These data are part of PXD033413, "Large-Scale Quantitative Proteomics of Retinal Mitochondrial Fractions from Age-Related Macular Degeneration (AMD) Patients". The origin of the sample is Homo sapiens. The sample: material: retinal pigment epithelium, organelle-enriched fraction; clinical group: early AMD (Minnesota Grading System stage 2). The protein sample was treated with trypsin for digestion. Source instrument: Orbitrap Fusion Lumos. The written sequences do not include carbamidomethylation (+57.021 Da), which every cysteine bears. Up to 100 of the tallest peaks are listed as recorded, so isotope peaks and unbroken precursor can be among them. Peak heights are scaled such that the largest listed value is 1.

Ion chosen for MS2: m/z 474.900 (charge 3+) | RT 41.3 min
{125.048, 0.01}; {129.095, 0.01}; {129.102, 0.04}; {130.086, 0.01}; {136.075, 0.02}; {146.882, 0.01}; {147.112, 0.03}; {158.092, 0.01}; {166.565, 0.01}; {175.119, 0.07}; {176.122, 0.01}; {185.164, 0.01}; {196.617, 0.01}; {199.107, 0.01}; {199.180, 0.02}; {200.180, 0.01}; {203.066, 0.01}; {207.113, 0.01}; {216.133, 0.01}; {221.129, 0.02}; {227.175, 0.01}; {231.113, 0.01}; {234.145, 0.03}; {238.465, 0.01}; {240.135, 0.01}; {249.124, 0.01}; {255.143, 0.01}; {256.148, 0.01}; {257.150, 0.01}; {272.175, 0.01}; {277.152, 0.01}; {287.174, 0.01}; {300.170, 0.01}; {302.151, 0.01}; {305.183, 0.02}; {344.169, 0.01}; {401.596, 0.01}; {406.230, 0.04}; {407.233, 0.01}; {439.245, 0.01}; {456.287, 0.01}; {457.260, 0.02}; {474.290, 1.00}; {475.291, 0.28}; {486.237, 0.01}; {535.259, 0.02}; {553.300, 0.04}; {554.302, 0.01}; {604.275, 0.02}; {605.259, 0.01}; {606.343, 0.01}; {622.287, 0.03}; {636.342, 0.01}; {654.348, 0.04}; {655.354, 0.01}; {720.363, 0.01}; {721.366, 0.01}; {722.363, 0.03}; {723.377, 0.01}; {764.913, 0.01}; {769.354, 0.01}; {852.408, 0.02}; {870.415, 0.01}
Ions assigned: 129.10: y1-H2O+, 130.09: y1-NH3+, 136.08: immonium Y, 147.11: y1+, 203.07: internal DS, 216.13: y2-H2O+, 221.13: internal FT-CO, 231.11: internal FT-H2O, 234.15: y2+, 240.14: b2-NH3+, 249.12: internal FT, 277.15: y5++, 287.17: y3-H2O+, 305.18: y3+, 406.23: y4+, 407.23: y4+ M+1, 535.26: b4+, 553.30: y5+, 554.30: y5+ M+1, 604.28: b5-H2O+, 605.26: b5-NH3+, 622.29: b5+, 636.34: y6-H2O+, 654.35: y6+, 655.35: y6+ M+1, 769.35: b6+
Sequence: KQYDSFTFTASK [0.99]
Modifications: none
Molecular formula: C65H95N15O21
Calculated mass: 1421.6827 Da
Intensity explained: 22%
Backbone bonds with an ion: 8 of 11
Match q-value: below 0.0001